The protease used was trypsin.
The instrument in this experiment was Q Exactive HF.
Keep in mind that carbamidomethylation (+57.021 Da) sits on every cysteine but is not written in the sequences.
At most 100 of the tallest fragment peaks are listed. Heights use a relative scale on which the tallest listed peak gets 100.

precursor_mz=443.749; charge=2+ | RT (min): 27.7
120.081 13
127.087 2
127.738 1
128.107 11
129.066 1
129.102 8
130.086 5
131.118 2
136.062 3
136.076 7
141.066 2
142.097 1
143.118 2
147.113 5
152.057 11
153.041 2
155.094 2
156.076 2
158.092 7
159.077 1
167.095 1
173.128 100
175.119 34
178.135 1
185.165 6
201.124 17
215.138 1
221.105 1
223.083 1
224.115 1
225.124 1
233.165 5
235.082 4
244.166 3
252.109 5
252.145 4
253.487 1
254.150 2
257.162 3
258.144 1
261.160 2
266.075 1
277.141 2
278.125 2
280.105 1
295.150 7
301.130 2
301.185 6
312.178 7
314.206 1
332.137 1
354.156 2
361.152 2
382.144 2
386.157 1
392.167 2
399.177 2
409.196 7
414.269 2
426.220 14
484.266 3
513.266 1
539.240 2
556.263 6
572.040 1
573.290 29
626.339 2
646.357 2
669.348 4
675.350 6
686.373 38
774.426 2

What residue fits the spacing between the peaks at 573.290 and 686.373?
For a gap of 113.083, the match is leucine or isoleucine (L/I), with residue mass 113.084.

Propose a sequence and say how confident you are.
SILFNHR
Est. probability: 99%
Could also be: none

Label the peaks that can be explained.
imm. F	120.081
y1-NH3	158.092
a2	173.128
y1	175.119
b2	201.124
internal NH-CO	224.115
internal LF-CO	233.165
internal NH	252.109
internal LF	261.160
y2-NH3	295.150
y2	312.178
b3	314.206
internal FNH	399.177
y3-NH3	409.196
y3	426.220
y4-NH3	556.263
y4	573.290
y5-NH3	669.348
y5	686.373

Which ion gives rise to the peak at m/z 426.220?
The ion observed at m/z 426.220 is y3. It represents the last 3 residues (NHR), charge 1+.

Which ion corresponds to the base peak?
That's a2 at m/z 173.128, in other words the first 2 residues (SI), charge 1+, minus CO.